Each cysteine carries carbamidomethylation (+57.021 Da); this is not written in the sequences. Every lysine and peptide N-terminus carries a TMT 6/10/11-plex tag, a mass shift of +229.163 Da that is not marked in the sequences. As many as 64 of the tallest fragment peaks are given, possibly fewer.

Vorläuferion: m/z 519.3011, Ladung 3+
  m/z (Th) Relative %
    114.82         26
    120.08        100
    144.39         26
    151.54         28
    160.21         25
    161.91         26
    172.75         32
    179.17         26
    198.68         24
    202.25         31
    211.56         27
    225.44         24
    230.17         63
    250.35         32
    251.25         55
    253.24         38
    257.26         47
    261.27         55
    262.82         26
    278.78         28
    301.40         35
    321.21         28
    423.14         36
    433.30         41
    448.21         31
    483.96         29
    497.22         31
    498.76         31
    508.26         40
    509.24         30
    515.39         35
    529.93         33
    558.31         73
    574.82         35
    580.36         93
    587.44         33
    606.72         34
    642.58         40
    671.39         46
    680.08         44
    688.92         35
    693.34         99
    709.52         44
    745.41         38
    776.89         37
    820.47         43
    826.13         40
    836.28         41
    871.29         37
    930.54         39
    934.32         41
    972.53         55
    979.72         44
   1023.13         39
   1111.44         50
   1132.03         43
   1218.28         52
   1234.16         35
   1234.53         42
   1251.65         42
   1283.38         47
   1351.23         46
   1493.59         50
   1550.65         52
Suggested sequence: YDGQIAVFGK - 0.90
Modifications: only the fixed ones | Share of listed intensity explained: 17% | Precursor neutral mass: 1554.881 Da
Ion assignments:
120.08,F immonium
230.17,intact tag
433.30,y2
508.26,b2
580.36,y3
693.34,b4

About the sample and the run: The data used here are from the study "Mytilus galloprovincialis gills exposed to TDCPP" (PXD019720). Species of origin: Mytilus galloprovincialis. Sample conditions: run type: fraction series; material: gills; mixed conditions: control, solvent control (acetone) and TDCPP 10 µg/L at 7 and 28 days; extract: high pH reversed-phase peptide fraction; fraction: fraction 6. The protease used was trypsin. The experiment used LTQ Orbitrap Elite as its mass spectrometer.